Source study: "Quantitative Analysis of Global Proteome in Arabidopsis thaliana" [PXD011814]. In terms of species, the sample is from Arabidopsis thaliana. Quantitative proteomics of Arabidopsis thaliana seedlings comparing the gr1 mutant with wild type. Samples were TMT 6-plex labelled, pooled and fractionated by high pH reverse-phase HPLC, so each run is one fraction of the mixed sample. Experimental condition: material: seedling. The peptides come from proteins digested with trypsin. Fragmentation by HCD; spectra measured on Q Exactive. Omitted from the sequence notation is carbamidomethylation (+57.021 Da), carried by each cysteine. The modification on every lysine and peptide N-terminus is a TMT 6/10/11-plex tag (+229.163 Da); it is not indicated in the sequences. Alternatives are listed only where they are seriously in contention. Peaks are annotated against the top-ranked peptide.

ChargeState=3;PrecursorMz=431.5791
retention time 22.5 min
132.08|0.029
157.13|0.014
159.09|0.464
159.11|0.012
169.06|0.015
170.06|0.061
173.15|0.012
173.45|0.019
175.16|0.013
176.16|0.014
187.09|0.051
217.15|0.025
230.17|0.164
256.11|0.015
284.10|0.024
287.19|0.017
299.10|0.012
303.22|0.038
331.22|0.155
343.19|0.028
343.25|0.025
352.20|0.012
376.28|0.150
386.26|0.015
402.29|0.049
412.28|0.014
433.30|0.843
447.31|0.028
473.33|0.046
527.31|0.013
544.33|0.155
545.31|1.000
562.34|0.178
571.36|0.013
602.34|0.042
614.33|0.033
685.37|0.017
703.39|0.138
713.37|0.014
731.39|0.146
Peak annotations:
m/z 376.28: y1
m/z 433.30: y2
m/z 217.15: y2(2+)
m/z 562.34: y3
m/z 331.22: b1
m/z 545.31: b3
m/z 731.39: b4
m/z 544.33: y3-H2O
m/z 412.28: b2-H2O
m/z 527.31: b3-H2O
m/z 303.22: a1
m/z 402.29: a2
m/z 159.09: imm W
m/z 230.17: intact tag
Proposed peptide: TVDWEGK
Match probability: 95%
Elemental formula: C53[13C]8H95N11[15N]2O17; Theoretical neutral mass: 1291.7178 Da; Error: -1.8 ppm; Intensity explained: 82%; Bonds covered: 5 of 6; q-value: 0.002; Precursor neutral mass: 1291.715 Da